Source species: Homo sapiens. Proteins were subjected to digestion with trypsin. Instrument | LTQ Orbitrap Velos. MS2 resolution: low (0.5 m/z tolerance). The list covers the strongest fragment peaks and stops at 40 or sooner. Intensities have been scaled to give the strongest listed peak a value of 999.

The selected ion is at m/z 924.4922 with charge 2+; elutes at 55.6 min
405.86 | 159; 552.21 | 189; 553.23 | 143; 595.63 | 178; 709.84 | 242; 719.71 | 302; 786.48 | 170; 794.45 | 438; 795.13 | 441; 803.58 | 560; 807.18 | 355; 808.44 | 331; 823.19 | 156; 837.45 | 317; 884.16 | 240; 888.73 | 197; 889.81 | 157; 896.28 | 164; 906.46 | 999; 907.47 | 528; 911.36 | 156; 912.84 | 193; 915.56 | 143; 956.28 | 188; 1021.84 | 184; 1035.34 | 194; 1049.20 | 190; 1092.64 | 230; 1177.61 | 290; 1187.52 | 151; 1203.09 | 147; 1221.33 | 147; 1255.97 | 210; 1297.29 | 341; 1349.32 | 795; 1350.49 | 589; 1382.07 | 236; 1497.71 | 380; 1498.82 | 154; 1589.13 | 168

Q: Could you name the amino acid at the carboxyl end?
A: Lysine, i.e. K.

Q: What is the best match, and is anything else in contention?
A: LEQKGAEADQIIEYLK
Match probability: 99%

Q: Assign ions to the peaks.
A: y4 at 552.21, b14++ at 795.13, y14++ at 803.58, y7 at 906.46, y7 13C at 907.47, precursor-H2O++ at 915.56, y9 at 1092.64, y10 at 1221.33, y12 at 1349.32, y12 13C at 1350.49

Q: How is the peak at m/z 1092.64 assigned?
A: The ion y9 gives the peak at m/z 1092.64; it corresponds to the last 9 residues (ADQIIEYLK), charge 1+.